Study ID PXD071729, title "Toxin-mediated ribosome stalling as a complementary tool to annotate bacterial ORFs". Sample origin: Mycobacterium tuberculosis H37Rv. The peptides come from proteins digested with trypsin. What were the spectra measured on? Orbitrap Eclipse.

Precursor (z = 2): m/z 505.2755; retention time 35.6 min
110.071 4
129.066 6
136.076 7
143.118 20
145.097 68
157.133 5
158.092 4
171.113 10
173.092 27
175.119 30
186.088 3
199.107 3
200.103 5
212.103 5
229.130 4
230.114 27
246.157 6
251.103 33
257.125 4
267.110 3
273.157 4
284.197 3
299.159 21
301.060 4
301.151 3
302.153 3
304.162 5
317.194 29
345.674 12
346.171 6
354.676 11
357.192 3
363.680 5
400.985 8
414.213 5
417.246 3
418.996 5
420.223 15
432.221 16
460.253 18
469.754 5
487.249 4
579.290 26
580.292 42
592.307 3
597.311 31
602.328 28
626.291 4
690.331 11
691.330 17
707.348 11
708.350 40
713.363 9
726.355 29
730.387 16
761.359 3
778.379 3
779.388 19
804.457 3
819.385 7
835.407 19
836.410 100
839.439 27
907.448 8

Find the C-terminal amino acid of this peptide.
Arginine, symbol R.

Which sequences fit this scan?
AVIEHGLDR
Estimated confidence: 99%

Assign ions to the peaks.
110.07 → imm(H)
143.12 → a2
158.09 → y1-17
171.11 → b2
175.12 → y1
284.20 → b3
299.16 → y5^2
304.16 → b6^2
354.68 → y6-18^2
363.68 → y6^2
420.22 → y7^2
460.25 → y4
469.75 → y8^2
597.31 → y5
708.35 → y6-18
726.36 → y6
839.44 → y7
Probable co-eluting peptide: TAGAQFDAAR/2 at m/z 504.25, with b2 173.09, b3 230.11, y2 246.16, b4 301.15, y3 317.19, y4 432.22, y5 579.29, y6 707.35, y8 835.41